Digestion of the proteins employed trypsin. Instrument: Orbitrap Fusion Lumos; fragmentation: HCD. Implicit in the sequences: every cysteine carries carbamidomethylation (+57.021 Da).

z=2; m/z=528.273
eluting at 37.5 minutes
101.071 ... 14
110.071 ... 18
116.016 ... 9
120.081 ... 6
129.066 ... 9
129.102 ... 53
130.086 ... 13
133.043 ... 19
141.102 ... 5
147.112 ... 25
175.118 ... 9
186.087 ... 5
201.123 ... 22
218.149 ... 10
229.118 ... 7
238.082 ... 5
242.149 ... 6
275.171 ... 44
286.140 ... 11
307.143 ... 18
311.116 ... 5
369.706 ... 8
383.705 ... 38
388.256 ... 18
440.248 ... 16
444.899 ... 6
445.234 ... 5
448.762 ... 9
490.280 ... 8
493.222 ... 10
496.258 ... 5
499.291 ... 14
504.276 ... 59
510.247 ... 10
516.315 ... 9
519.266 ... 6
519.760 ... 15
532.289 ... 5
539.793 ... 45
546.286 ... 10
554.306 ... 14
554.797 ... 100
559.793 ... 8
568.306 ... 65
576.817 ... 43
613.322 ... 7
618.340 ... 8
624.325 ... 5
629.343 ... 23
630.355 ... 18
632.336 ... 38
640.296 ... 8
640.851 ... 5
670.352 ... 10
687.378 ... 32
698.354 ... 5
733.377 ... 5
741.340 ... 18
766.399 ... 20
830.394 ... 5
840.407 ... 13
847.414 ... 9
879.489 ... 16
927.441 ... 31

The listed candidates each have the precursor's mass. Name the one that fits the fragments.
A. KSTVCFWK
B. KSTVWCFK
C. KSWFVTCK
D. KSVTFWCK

Choice D (KSVTFWCK).

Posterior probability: 0.99
Peaks accounted for: [(147.112, "y1 +K"), (307.143, "y2 +C"), (493.222, "y3 +W"), (640.296, "y4 +F"), (741.340, "y5 +T"), (840.407, "y6 +V"), (927.441, "y7 +S"), (129.102, "y1-H2O"), (130.086, "y1-NH3"), (546.286, "b5-NH3"), (519.266, "prec-H2O++"), (519.760, "prec-NH3++"), (120.081, "imm. F"), (133.043, "imm. C(cam)")]